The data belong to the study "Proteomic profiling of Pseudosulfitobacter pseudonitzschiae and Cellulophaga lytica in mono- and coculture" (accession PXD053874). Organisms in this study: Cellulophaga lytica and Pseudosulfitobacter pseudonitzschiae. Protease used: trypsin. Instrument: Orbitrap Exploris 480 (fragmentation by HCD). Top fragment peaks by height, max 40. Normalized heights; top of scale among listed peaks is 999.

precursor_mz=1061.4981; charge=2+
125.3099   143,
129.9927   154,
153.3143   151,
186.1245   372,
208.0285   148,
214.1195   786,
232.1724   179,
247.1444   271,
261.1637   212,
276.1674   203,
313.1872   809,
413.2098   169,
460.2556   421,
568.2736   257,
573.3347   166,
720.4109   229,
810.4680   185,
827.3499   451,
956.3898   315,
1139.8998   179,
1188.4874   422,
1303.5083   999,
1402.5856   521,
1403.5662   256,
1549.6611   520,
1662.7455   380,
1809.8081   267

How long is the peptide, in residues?
18 amino acid residues.

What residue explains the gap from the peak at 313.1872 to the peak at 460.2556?
The gap amounts to 147.0684; the matching residue is phenylalanine (F) at residue mass 147.0684.

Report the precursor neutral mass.
Neutral mass: 2120.982 Da; formula: (m/z − 1.00728) × 2.

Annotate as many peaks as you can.
  186.1245 a2
  214.1195 b2
  247.1444 int. VF
  276.1674 y2
  313.1872 b3
  460.2556 b4
  568.2736 y4
  573.3347 b5
  720.4109 b6
  827.3499 y7
  956.3898 y8
  1188.4874 y10
  1303.5083 y11
  1402.5856 y12
  1549.6611 y13
  1662.7455 y14
  1809.8081 y15

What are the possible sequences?
NVVFLFVDTMESGDYETR
Estimated probability: 0.99

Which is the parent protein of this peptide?
Redoxin domain protein (Celly_2267, F0RG96, Cellulophaga lytica), residues 541 to 558.